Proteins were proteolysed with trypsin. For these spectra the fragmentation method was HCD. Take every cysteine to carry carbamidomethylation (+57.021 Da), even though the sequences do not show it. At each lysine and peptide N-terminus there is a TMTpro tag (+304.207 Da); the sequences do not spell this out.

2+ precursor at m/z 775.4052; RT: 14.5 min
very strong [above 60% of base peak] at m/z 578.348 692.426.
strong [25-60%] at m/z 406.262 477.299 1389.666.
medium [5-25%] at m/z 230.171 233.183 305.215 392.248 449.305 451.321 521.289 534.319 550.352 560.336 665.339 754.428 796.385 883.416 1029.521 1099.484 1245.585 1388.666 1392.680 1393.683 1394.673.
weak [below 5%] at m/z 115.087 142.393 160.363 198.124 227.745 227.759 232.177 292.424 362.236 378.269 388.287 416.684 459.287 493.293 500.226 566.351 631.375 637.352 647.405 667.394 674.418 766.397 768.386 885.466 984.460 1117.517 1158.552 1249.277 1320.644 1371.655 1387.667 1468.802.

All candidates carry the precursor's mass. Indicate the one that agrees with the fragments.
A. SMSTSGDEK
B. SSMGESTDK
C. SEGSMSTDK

Answer: C, SEGSMSTDK. Match counts for b and y ions: 4 for A, 10 for B and 14 for C.

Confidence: almost certain
Fragment annotation: 305.215: cleaved tag, 392.248: b1+, 451.321: y1+, 493.293: a2+, 521.289: b2+, 566.351: y2+, 637.352: a4+, 665.339: b4+, 667.394: y3+, 754.428: y4+, 766.397: prec-H2O++, 768.386: a5+, 796.385: b5+, 883.416: b6+, 885.466: y5+, 984.460: b7+, 1029.521: y7+, 1099.484: b8+, 1158.552: y8+